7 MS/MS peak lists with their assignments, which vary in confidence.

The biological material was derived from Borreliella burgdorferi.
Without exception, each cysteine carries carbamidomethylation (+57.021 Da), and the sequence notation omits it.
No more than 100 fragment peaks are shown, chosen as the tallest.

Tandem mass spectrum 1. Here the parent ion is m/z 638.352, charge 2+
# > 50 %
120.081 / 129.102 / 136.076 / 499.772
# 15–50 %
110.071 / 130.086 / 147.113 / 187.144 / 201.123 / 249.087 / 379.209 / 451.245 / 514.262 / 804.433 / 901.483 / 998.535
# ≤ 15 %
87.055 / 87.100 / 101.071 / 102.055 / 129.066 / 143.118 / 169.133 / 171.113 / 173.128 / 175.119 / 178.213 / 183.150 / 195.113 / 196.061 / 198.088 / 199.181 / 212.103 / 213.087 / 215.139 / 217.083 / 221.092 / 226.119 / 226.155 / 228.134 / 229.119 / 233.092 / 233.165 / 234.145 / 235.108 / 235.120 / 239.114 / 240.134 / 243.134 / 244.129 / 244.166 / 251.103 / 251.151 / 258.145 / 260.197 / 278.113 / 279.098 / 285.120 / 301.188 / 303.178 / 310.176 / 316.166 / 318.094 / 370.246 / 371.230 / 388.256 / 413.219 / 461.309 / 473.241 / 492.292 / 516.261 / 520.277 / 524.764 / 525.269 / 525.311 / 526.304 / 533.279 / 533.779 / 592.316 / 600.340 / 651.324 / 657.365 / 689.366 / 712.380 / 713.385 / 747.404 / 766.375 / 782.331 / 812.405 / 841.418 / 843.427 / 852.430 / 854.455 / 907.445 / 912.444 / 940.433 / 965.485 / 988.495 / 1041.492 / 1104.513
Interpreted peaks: no ion series assigned
Possible sequences: unassigned

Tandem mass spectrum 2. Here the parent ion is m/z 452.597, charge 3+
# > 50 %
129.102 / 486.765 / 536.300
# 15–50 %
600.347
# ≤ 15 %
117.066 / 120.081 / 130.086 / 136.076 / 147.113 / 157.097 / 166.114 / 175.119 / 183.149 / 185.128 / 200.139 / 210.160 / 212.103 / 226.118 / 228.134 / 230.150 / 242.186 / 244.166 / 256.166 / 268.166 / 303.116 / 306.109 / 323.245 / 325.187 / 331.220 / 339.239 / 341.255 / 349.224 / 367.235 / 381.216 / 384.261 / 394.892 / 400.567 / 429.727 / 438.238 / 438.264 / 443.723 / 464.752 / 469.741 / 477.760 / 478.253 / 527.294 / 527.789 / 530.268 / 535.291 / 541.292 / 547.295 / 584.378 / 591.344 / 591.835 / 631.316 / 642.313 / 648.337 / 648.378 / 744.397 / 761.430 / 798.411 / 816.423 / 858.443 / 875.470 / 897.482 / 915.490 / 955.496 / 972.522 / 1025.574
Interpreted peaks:
mz,ion
486.765,y8++
536.300,y9++
600.347,y10++
175.119,y1
478.253,y8-NH3++
212.103,int PN
331.220,y2
858.443,y7-NH3
477.760,y8-H2O++
972.522,y8
631.316,y5-NH3
527.789,y9-NH3++
400.567,y10+++
438.238,y7++
200.139,int NL-CO
325.187,int PNL
744.397,y6-NH3
875.470,y7
955.496,y8-NH3
530.268,y4-NH3
591.835,y10-NH3++
648.337,y5
527.294,y9-H2O++
761.430,y6
166.114,y2++
547.295,y4
429.727,y7-NH3++
642.313,int PNLTSE
381.216,y6++
228.134,int NL
591.344,y10-H2O++
Possible sequences:
- (ac)-IKVPNLTSERR at M+1, 0.90

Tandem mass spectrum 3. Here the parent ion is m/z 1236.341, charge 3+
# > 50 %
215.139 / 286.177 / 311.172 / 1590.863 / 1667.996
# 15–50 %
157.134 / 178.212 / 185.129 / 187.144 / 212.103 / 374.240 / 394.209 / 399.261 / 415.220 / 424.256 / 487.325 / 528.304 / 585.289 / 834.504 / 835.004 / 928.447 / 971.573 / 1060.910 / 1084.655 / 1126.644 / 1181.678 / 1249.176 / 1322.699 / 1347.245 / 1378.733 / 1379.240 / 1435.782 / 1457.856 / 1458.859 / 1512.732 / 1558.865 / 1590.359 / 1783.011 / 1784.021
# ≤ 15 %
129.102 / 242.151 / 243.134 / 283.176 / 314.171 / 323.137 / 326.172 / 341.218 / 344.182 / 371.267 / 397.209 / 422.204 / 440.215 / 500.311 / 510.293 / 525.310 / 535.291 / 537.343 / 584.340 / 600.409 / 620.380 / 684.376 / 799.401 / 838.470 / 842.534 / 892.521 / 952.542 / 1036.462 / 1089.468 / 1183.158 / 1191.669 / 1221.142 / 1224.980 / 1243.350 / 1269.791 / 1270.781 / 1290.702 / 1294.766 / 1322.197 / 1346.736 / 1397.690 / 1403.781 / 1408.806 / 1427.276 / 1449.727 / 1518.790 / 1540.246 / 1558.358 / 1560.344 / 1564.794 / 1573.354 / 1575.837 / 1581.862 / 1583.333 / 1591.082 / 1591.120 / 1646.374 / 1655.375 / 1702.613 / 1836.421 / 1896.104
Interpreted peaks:
mz,ion
286.177,b3
1667.996,y15
311.172,int PNV
215.139,b2
1590.863,y29++ M+1
187.144,a2
1379.240,y25++ M+1
1458.859,y13 M+1
1126.644,y21++
1322.699,y24++ M+1
487.325,y4
1558.865,y29-CH4SO++ M+1
835.004,y15++ M+1
1457.856,y13
374.240,y3
424.256,int PNVI
1784.021,y16 M+1
834.504,y15++
585.289,int PTSALD
1347.245,y25-CH4SO++ M+1
1084.655,y9
1783.011,y16
1590.359,y29++
528.304,b5
971.573,y8
399.261,b4
1378.733,y25++
371.267,a4
1270.781,y11 M+1
838.470,b8
1322.197,y24++
537.343,int PNVIL
1581.862,y29-NH3++
129.102,y1-H2O
1558.358,y29-CH4SO++
510.293,b5-H2O
1346.736,y25-CH4SO++
1269.791,y11
397.209,int ALDP
500.311,a5
326.172,int LDP
600.409,y5
1896.104,y17
440.215,int EPNV
314.171,int AIE
584.340,int PISTGK
1646.374,y30-NH3++
842.534,y7
341.218,int IIN
684.376,int PNVILM(ox)
Possible sequences:
- TLAIEPNVILM(ox)DEPTSALDPISTGKIEELIINLK, 0.99

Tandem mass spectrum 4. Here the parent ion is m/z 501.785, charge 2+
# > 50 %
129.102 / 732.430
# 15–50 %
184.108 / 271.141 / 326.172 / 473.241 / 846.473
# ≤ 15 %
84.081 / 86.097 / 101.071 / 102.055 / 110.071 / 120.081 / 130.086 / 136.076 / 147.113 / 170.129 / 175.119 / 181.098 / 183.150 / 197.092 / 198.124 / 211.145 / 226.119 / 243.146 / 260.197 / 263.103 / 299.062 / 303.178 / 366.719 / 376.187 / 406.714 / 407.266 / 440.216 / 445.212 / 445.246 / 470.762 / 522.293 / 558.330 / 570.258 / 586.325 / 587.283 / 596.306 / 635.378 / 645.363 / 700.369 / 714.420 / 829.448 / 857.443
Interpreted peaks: no ion series assigned
Possible sequences: no reliable match

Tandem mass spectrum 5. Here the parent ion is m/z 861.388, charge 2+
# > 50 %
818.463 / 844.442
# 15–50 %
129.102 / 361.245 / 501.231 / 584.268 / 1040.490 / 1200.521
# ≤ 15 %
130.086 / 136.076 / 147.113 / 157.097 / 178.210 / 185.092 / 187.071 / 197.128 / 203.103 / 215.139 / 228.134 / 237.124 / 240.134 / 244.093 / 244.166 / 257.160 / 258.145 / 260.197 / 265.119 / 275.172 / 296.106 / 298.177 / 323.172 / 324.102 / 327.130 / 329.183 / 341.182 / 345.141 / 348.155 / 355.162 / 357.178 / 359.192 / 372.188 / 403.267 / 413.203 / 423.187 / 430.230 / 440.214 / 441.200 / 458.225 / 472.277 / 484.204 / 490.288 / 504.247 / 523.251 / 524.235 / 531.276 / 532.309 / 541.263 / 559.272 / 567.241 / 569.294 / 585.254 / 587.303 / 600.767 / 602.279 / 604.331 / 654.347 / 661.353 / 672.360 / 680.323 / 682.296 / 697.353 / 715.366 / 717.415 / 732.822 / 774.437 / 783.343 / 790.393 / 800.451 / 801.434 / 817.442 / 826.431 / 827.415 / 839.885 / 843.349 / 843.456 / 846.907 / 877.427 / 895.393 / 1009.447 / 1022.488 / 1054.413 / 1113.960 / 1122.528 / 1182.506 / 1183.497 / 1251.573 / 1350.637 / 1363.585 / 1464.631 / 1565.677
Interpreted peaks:
mz,ion
1200.521,y9
129.102,y1-H2O
1040.490,y8
1363.585,y10
877.427,y7
258.145,y2-NH3
1464.631,y11
147.113,y1
136.076,imm. Y
1565.677,y12
403.267,y3
783.343,y12++
532.309,y4
682.296,y10++
661.353,y5
790.393,y6
732.822,y11++
1022.488,y8-H2O
1183.497,y9-NH3
130.086,y1-NH3
275.172,y2
257.160,y2-H2O
600.767,y9++
1182.506,y9-H2O
Possible sequences:
- (ac)-ITTYCYSEEEKQK at M+1, 0.90

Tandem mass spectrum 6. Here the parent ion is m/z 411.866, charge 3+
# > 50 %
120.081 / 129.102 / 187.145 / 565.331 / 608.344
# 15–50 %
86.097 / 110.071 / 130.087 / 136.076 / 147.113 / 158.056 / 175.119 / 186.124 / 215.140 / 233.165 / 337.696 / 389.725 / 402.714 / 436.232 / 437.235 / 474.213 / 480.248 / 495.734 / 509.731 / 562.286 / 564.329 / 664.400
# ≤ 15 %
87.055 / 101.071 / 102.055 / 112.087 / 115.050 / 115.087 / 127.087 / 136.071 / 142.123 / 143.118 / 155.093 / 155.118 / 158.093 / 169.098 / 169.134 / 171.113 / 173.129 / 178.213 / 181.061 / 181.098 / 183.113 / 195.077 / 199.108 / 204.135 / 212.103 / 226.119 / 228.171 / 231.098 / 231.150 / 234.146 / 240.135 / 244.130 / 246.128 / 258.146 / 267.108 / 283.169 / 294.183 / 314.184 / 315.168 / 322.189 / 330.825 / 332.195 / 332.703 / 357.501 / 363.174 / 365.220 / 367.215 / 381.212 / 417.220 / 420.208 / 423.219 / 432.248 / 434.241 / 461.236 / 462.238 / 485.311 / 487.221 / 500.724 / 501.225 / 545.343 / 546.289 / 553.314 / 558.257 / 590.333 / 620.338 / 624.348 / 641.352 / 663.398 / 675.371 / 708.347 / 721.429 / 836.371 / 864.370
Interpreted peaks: no ion series assigned
Possible sequences: no confident match

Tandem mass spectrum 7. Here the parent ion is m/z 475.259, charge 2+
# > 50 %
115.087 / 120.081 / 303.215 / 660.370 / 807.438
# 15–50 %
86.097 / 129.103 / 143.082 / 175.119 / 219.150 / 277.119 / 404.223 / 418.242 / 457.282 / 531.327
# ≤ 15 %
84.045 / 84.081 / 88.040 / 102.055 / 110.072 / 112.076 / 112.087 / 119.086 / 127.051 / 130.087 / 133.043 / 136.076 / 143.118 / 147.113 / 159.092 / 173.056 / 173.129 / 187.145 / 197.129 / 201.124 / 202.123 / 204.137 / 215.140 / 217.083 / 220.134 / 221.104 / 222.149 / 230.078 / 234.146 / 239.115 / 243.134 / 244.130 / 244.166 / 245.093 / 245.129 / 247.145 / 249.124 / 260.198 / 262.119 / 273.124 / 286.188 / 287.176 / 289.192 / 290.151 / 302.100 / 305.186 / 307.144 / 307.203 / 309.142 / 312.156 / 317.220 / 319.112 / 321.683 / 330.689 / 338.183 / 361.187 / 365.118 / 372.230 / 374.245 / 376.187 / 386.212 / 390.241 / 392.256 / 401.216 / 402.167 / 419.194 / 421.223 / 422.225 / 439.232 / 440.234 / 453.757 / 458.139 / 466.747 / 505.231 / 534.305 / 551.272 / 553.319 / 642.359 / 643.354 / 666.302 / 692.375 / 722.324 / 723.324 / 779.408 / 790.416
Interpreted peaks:
mz,ion
120.081,imm. F
303.215,y2
807.438,y6
660.370,y5
531.327,y4
86.097,imm. L/I
404.223,y6++
175.119,y1
418.242,y3
277.119,int FE
84.081,imm. K-NH3
249.124,int FE-CO
102.055,imm. E
321.683,y5-H2O++
215.140,int EI-CO
642.359,y5-H2O
330.689,y5++
790.416,y6-NH3
84.045,imm. E-H2O
505.231,int FEID
401.216,y3-NH3
643.354,y5-H2O M+1
244.130,int DK
243.134,int EI
286.188,y2-NH3
88.040,imm. D
112.087,imm. R-NH3
Possible sequences:
- (ac)-VFEIDKR at M+1, 0.90